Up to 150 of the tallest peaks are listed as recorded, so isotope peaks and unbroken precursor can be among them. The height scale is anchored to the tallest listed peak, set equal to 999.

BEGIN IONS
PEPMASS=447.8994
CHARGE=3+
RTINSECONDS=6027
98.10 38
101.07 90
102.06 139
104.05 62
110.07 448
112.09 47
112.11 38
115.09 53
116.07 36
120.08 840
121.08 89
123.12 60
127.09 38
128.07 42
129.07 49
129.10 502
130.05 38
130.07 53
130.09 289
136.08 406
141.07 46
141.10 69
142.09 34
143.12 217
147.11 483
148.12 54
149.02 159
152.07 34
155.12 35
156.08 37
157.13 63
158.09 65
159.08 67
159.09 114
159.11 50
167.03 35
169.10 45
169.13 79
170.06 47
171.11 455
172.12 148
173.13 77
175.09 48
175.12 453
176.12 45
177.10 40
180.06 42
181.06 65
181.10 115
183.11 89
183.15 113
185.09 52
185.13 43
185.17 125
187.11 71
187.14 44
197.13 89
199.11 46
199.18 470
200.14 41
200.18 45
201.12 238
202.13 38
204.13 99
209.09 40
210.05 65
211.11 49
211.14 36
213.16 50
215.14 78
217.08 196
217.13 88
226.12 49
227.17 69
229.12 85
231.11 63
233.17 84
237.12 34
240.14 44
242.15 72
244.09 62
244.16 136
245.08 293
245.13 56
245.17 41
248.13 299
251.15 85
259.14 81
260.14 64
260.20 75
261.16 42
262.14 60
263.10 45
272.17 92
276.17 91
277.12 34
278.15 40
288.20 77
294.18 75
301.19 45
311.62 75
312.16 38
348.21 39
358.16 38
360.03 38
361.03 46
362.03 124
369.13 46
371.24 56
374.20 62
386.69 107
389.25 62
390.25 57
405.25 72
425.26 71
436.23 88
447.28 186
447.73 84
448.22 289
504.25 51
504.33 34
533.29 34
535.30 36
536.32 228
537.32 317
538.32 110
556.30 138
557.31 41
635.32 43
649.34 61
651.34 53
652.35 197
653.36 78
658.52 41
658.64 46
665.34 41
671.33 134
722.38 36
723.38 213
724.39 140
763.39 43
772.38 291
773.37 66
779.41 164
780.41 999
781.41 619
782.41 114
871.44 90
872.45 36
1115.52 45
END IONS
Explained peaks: 199.18 (a2) | 175.12 (y1) | 110.07 (Imm-H) | 772.38 (y6) | 102.06 (Imm-E) | 556.30 (y4) | 671.33 (y5) | 386.69 (y6++) | 871.44 (y7) | 436.23 (y7++) | 288.20 (y2) | 425.26 (y3) | 227.17 (b2) | 158.09 (y1-NH3) | 104.05 (Imm-M) | 112.09 (Imm-R-NH3) | 1115.52 (y9) | 176.12 (y1 13C) | 200.18 (a2 13C) | 557.31 (y4 13C) | 872.45 (y7 13C)
Interpretation: LLDEVTDMHLR
Confidence in the match: 99%
Alternative assignments: none
Monoisotopic mass: 1340.6758 Da; Mass error: +0.4 ppm; Intensity explained: 17%; Bond coverage: 8 of 10; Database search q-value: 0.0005; Taxon: Caenorhabditis elegans

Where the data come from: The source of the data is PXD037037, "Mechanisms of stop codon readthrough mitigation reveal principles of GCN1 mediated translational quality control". Species listed for the study: Caenorhabditis elegans and Homo sapiens. Protein digestion was performed with trypsin. Mass spectrometer: Q Exactive HF. Fragmentation method: HCD.